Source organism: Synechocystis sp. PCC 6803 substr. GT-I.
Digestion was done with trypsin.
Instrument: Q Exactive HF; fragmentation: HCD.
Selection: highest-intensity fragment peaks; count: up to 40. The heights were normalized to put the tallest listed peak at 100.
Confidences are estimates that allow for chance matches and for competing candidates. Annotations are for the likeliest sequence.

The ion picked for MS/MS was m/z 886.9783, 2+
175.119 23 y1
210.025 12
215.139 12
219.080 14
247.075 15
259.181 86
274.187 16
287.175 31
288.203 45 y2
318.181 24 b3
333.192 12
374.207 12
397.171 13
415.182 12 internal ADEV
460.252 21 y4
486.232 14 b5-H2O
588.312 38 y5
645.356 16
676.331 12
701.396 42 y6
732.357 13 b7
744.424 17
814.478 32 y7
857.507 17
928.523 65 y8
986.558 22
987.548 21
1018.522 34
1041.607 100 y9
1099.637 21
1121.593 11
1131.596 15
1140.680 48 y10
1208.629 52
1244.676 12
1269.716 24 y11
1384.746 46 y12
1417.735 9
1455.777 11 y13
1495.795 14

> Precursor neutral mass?
With 1.00728 as the proton mass, (m/z − 1.00728) × 2 = 1771.942 Da.

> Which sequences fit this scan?
LGFADEVLNLIQGDLR - secure, 99%

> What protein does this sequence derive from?
Flotillin family inner membrane protein sll1021 (sll1021, P72929), residues 214 to 229.

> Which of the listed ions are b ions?
b3 and b7.

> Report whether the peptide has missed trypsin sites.
Zero missed sites.

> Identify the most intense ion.
The ion y9 accounts for m/z 1041.607: the last 9 residues (LNLIQGDLR), charge 1+.